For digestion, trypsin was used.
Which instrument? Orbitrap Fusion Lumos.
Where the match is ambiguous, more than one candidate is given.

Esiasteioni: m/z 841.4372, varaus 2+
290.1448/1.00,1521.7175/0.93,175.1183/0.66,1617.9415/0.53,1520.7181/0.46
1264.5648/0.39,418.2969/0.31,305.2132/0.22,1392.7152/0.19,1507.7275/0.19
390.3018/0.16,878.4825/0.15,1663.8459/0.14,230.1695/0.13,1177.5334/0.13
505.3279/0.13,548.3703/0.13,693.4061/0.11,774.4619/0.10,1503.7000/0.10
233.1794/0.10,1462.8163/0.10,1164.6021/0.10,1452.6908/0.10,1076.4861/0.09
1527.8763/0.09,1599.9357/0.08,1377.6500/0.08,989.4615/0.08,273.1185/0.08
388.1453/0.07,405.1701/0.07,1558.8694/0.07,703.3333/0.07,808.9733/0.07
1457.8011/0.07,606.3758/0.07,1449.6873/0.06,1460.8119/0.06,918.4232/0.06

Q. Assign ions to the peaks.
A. [(175.1183, "y1"), (290.1448, "y2"), (405.1701, "y3"), (703.3333, "y6"), (918.4232, "y8"), (989.4615, "y9"), (1076.4861, "y10"), (1177.5334, "y11"), (1264.5648, "y12"), (418.2969, "b1"), (505.3279, "b2"), (606.3758, "b3"), (693.4061, "b4"), (878.4825, "b6"), (1164.6021, "b9"), (1392.7152, "b11"), (1507.7275, "b12"), (273.1185, "y2-NH3"), (388.1453, "y3-NH3"), (390.3018, "a1"), (305.2132, "intact tag")]

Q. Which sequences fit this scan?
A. [TMTpro]-LSTSANTGQIDDR - 99%

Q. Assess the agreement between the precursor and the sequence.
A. Calculation gives m/z 841.4374, hence an error of -0.3 ppm.